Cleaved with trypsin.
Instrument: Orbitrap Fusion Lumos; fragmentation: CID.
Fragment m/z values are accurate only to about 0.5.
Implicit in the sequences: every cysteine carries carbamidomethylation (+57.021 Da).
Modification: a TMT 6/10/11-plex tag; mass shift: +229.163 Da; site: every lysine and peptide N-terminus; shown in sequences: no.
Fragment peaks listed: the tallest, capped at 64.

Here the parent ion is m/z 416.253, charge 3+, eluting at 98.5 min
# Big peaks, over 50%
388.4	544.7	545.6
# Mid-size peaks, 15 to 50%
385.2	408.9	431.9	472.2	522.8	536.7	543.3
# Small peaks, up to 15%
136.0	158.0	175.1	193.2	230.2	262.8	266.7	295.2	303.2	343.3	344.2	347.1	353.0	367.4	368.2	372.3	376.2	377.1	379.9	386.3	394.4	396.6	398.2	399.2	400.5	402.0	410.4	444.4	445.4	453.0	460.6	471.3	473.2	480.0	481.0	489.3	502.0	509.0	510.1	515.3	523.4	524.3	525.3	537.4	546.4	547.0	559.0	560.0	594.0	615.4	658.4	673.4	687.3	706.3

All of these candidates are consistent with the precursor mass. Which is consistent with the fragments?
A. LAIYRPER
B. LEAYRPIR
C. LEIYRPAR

B = LEAYRPIR.

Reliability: 99%
Explained peaks: y1 (175.1); y3 (385.2); y6²⁺ (388.4); b1 (343.3); b2 (472.2); b3 (543.3); b4 (706.3); b5²⁺ (431.9); b7²⁺ (536.7); y4-NH3 (524.3); a3 (515.3); prec-H2O³⁺ (410.4); Imm-Y (136.0); y3 isotope (386.3); b2 isotope (473.2)